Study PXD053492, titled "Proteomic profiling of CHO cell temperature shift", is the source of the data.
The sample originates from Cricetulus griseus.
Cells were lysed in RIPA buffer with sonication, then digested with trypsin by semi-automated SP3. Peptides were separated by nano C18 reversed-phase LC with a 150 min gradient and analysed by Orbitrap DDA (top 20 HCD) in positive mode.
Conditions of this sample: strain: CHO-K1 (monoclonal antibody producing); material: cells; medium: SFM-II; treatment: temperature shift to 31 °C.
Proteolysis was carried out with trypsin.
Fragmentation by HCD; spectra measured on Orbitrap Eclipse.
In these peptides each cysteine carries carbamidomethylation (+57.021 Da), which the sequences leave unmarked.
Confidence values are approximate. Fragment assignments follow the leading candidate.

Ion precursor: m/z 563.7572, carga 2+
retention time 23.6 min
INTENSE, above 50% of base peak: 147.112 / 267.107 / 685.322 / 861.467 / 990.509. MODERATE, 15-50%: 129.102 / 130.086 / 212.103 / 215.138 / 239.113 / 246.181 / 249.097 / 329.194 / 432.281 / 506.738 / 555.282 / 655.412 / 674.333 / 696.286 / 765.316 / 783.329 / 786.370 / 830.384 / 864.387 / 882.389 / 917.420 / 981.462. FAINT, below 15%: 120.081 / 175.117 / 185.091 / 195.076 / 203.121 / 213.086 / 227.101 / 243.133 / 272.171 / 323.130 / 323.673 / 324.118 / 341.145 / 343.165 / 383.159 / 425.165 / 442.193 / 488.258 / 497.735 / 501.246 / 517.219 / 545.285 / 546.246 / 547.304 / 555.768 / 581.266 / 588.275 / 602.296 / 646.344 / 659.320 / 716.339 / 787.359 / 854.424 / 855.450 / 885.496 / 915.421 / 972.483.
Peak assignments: 175.117 -> y1; 272.171 -> y2; 329.194 -> y3; 501.246 -> y5; 588.275 -> y6; 685.322 -> y7; 343.165 -> y7 2+; 786.370 -> y8; 915.421 -> y9; 506.738 -> y10 2+; 212.103 -> b2; 341.145 -> b3; 442.193 -> b4; 497.735 -> y10-H2O 2+; 195.076 -> b2-NH3; 323.130 -> b3-H2O; 324.118 -> b3-NH3; 425.165 -> b4-NH3
Likeliest peptide: NPETPSGDGPR
ID confidence: 0.99
PTMs: none; Molecular formula: C45H71N15O19; Monoisotopic mass: 1125.5051 Da; Cleavages seen: 9 of 10; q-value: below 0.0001; Protein's organism: Cricetulus griseus
Probably mixed in: HESQVDSVVK/2 at m/z 564.29, with 147.112 -> y1; 246.181 -> y2; 267.107 -> b2; 432.281 -> y4; 547.304 -> y5; 581.266 -> b5; 783.329 -> b7; 861.467 -> y8; 882.389 -> b8; 981.462 -> b9; 990.509 -> y9